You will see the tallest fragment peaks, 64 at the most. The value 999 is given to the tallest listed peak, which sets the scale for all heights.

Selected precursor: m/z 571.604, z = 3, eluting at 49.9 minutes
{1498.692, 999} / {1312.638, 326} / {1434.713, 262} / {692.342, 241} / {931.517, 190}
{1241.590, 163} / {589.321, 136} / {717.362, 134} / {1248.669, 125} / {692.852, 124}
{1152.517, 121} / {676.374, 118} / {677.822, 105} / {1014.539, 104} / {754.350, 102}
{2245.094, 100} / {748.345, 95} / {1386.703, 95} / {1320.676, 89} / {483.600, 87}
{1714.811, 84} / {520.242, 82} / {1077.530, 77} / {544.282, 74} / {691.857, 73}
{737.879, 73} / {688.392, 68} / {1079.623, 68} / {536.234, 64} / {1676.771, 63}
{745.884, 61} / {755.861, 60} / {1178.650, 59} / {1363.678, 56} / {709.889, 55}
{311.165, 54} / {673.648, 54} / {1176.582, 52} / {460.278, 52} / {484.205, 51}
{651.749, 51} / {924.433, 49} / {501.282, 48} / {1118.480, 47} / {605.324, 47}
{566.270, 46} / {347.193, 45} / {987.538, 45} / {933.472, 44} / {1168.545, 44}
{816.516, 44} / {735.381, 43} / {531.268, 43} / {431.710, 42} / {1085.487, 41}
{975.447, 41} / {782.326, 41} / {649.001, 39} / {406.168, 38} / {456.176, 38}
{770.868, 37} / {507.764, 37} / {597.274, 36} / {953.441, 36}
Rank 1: DVDAAYM[Oxidation]N[Deamidated]KVELEAK (prob. 98%)
Molecular formula: C73H117N17O28S | Monoisotopic mass: 1711.7975 Da | Intensity explained: 44% | Bond coverage: 10 of 14
Annotated peaks:
* 347.193 = y3
* 460.278 = y4
* 589.321 = y5
* 688.392 = y6
* 931.517 = y8
* 1241.590 = y10
* 1312.638 = y11
* 692.342 = y12 2+
* 1498.692 = y13
* 748.345 = b13 2+
* 531.268 = y9-NH3 2+
* 1434.713 = y13-CH4SO

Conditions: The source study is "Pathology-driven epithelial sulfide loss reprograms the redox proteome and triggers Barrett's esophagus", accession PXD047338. Sample origin: Homo sapiens. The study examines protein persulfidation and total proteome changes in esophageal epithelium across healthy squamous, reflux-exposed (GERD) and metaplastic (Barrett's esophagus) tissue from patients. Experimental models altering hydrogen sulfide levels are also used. Sample conditions: material: esophageal biopsy. Protein cleavage by trypsin. The instrument was timsTOF Pro 2.